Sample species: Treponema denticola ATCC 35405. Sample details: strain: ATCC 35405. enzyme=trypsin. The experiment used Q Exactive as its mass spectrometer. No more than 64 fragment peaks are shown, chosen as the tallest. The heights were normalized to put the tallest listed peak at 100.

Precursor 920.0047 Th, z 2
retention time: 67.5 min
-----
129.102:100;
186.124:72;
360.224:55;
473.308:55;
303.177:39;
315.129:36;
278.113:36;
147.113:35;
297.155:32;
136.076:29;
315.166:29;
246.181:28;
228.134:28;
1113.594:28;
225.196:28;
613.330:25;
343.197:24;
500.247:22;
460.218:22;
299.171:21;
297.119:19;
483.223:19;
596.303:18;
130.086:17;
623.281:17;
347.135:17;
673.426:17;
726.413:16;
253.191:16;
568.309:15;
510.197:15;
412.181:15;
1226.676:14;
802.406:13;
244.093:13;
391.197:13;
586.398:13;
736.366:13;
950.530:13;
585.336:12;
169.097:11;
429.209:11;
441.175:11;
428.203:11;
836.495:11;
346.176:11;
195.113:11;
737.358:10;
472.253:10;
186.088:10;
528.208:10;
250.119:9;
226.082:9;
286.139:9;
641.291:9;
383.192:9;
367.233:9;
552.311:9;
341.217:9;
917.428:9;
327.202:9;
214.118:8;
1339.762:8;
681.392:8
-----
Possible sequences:
1) GKENALIYNYSIINVK - 99%
Precursor mass error: +0.6 ppm
Protein match: Lipoprotein (TDE_1190, Q73NG3)
Residues: 69-84
Precursor neutral mass: 1837.995 Da
Residues whose order the peaks leave open: G1-K2, S11-I12
Annotated peaks:
y1 +K: 147.11
y2 +V: 246.18
y3 +N: 360.22
y4 +I: 473.31
y6 +SI: 673.43
y7 +Y: 836.50
y8 +N: 950.53
y9 +Y: 1113.59
y10 +I: 1226.68
y11 +L: 1339.76
b2 +GK: 186.12
b3 +E: 315.17
b4 +N: 429.21
b5 +A: 500.25
b6 +L: 613.33
b7 +I: 726.41
y1-H2O: 129.10
y1-NH3: 130.09
y3-NH3: 343.20
b2-NH3: 169.10
b3-H2O: 297.16
b4-NH3: 412.18
b5-NH3: 483.22
b6-NH3: 596.30
a5: 472.25
a6: 585.34
int NA: 186.09
int NV: 214.12
int EN-H2O: 226.08
int IN: 228.13
int EN: 244.09
int YN-CO: 250.12
int YN: 278.11
int ENA-H2O: 297.12
int NAL: 299.17
int ENA: 315.13
int INV: 327.20
int IIN: 341.22
int IYN: 391.20
int YNY: 441.18
int YNYS: 528.21
Imm-Y: 136.08